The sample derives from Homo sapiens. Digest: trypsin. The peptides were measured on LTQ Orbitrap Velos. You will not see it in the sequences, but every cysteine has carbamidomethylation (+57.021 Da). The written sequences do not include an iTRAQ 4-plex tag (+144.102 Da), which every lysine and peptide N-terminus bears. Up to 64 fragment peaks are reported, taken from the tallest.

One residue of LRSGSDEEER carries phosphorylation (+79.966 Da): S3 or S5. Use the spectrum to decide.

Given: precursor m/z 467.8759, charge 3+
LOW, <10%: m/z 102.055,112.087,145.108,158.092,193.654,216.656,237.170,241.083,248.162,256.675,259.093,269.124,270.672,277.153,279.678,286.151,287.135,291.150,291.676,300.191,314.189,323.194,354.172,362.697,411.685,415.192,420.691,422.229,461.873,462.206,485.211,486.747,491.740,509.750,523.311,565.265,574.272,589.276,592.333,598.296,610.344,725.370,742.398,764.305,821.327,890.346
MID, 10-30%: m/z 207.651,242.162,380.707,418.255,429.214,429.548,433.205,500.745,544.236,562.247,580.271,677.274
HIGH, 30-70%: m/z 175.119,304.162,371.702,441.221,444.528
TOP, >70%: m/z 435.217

Modification at S3 explains b3(2+) at 291.150, y6 at 764.305 and y7 at 821.327; modification at S5 does not. The modification is located at S3, i.e. LRS[Phospho]GSDEEER.

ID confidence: 0.99
Annotation:
ion	m/z
y1	175.12
y2	304.16
y3	433.21
y4	562.25
y5	677.27
y6	764.31
y7	821.33
b2(2+)	207.65
b3(2+)	291.15
b6(2+)	420.69
b7(2+)	485.21
y1-NH3	158.09
y2-H2O	286.15
y2-NH3	287.14
y3-H2O	415.19
y4-H2O	544.24
y8-H3PO4	890.35
b3-H3PO4(2+)	242.16
b4-H3PO4(2+)	270.67
b5-H3PO4(2+)	314.19
b5-H2O(2+)	354.17
b6-H3PO4	742.40
b6-H3PO4(2+)	371.70
b6-H2O(2+)	411.69
b8-H3PO4(2+)	500.75
b9-H3PO4(2+)	565.27
p-H3PO4(3+)	435.22
p-H2O(3+)	461.87
EE-H2O internal	241.08
EE internal	259.09
Imm-E	102.06
Imm-R-NH3	112.09
intact tag	145.11
p-H2O(3+) 13C	462.21